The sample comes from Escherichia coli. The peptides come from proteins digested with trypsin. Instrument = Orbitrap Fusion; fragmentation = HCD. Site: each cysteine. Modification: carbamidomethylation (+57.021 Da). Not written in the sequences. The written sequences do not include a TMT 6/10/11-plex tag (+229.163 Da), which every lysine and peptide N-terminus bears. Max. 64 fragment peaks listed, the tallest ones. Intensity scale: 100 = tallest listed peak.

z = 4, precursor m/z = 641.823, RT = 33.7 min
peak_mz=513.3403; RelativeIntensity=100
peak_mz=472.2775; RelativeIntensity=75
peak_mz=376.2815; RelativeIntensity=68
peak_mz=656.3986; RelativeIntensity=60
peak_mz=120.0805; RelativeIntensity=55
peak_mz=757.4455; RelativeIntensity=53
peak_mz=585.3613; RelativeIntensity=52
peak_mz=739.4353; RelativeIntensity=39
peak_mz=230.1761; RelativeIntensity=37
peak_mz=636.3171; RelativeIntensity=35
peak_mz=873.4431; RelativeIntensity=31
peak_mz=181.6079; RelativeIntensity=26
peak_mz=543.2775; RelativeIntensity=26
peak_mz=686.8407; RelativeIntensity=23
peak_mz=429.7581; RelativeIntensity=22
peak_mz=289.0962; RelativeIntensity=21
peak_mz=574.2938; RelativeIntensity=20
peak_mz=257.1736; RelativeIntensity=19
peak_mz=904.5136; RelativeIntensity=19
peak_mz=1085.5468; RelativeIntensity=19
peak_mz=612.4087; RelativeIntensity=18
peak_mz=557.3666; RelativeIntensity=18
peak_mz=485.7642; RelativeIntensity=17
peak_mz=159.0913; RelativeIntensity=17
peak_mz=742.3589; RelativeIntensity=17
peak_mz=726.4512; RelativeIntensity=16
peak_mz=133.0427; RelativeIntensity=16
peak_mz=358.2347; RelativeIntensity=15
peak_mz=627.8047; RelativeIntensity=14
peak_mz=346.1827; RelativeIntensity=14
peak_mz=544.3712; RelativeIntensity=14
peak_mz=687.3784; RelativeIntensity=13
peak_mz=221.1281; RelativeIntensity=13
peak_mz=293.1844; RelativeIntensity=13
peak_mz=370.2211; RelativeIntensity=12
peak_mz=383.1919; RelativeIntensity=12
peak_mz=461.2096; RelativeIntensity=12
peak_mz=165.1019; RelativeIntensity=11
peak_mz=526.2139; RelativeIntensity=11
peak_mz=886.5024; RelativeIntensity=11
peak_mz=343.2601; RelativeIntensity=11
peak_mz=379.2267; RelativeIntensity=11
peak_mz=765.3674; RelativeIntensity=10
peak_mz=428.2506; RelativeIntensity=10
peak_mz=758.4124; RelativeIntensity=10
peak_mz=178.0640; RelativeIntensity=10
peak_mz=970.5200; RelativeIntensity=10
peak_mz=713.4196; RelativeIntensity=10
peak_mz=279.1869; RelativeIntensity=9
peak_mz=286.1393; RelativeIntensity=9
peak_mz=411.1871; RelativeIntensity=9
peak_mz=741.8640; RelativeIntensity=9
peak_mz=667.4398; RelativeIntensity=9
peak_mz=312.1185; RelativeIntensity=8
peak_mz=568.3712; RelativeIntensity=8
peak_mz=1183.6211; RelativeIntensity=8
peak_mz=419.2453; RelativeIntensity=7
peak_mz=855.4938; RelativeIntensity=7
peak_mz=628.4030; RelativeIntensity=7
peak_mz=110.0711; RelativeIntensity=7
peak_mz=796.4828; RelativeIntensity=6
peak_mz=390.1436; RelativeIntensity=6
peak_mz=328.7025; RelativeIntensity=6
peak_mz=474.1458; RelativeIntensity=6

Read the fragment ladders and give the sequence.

With m/z 641.823 and charge 4+, the precursor has a neutral mass of 2563.263 Da.

y ions in order from the C-terminus, measured from water plus a proton (19.018):
y1 376.2815: +357.2637 = K(+229.16)
y2 513.3403: +137.0588 = H
y3 612.4087: +99.0684 = V
y4 726.4512: +114.0425 = N
y5 855.4938: +129.0426 = E
y6 970.5200: +115.0262 = D
y7 1085.5468: +115.0268 = D
What is left from the last y ion to MH+: 1478.72 = a gap that this step does not resolve

The b-ion series, read from the N-terminus, with a start of 1.007 (one proton):
b1 358.2347: +357.2274 = Q with the terminal +229.16
b2 472.2775: +114.0428 = N
b3 585.3613: +113.0838 = L/I
b4 656.3986: +71.0373 = A
b5 757.4455: +101.0469 = T
b6 904.5136: +147.0681 = F

The complement of y 1085.5468 lies 575.22 from b 904.5136: a gap that this step does not resolve

So far the sequence reads QNLATF<gap 575.22>DDENVHK, with masses in place of the unread parts. Each L may be isoleucine.

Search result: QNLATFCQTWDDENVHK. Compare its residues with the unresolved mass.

The gap of 575.22 is C[+57.0215]QTW, calculated 575.216.
Total: 2563.253 Da calculated, 2563.263 Da from the precursor.

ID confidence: 99%
Annotation: 110.0711 (imm. H), 120.0805 (imm. F), 133.0427 (imm. C(cam)), 159.0913 (imm. W), 257.1736 (y2 2+), 289.0962 (internal-CQ), 358.2347 (b1), 376.2815 (y1), 390.1436 (internal-CQT), 419.2453 (y5-H2O 2+), 428.2506 (y5 2+), 472.2775 (b2), 485.7642 (y6 2+), 513.3403 (y2), 543.2775 (y7 2+), 557.3666 (a3), 585.3613 (b3), 612.4087 (y3), 627.8047 (y8-NH3 2+), 628.4030 (a4), 636.3171 (y8 2+), 656.3986 (b4), 686.8407 (y9 2+), 726.4512 (y4), 739.4353 (b5-H2O), 741.8640 (y10-H2O 2+), 742.3589 (y10-NH3 2+), 757.4455 (b5), 855.4938 (y5), 886.5024 (b6-H2O), 904.5136 (b6), 970.5200 (y6), 1085.5468 (y7)